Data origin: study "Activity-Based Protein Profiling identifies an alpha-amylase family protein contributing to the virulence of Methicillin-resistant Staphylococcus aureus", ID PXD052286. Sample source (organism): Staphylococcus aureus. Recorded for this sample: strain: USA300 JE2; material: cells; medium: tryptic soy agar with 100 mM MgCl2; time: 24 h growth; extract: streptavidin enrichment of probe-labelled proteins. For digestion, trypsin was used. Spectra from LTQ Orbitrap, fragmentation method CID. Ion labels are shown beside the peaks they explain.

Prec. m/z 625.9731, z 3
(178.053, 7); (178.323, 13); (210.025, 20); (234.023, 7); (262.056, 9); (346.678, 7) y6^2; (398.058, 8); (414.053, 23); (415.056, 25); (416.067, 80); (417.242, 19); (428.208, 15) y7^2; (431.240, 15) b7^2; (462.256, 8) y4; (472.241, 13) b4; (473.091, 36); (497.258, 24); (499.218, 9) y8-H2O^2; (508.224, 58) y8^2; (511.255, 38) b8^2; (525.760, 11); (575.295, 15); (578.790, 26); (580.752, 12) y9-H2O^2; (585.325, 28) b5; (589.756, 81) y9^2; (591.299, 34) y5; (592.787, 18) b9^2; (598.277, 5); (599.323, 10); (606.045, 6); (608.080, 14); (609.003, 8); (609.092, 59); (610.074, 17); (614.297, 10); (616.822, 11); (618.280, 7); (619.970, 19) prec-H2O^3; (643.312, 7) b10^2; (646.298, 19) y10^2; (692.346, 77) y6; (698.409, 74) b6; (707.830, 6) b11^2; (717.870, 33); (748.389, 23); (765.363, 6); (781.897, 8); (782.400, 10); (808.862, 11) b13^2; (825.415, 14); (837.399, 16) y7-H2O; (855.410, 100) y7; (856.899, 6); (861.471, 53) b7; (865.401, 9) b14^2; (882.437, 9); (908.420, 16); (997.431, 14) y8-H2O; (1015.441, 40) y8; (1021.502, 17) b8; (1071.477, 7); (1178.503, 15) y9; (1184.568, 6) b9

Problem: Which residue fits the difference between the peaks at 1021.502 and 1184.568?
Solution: The spacing of 163.066 matches tyrosine (Y), whose residue mass is 163.063.

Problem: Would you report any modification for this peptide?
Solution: Yes, it carries carbamidomethylation on C8.

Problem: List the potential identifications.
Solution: IKDDILYC(cam)YTEDSIK - very high

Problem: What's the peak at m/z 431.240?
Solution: The peak at m/z 431.240 belongs to b7^2, i.e. the first 7 residues (IKDDILY), charge 2+.